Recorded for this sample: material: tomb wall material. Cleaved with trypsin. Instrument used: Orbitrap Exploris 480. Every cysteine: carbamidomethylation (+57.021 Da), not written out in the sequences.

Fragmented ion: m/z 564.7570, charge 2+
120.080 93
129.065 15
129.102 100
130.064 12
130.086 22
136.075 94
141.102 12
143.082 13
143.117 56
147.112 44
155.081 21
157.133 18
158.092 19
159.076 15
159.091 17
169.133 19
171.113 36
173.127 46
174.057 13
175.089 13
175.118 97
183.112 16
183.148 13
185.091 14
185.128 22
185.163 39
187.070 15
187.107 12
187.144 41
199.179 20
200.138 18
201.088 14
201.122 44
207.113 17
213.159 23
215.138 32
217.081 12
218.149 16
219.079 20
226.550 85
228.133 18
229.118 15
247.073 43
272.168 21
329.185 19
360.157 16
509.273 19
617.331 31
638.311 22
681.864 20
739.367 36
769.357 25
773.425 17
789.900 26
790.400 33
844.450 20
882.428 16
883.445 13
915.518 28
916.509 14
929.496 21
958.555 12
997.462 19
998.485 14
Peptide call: MDLMEYQAK (near certain)
Chemical formula: C48H77N11O16S2
Precursor mass error: +0.3 ppm
Share of listed intensity explained: 29%
Bond coverage: 7 of 8
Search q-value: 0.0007
Observed mass: 1127.499 Da
Stretches of unproven order: Y6-Q7
Ion assignments: y1-H2O at 129.102, Y immonium at 136.075, y2-NH3 at 201.122, y1 at 147.112, b2 at 247.073, y6 at 769.357, y1-NH3 at 130.086, y5 at 638.311, a2 at 219.079, y8 at 997.462, y4 at 509.273, y2-H2O at 200.138, y2 at 218.149, y7 at 882.428, b3 at 360.157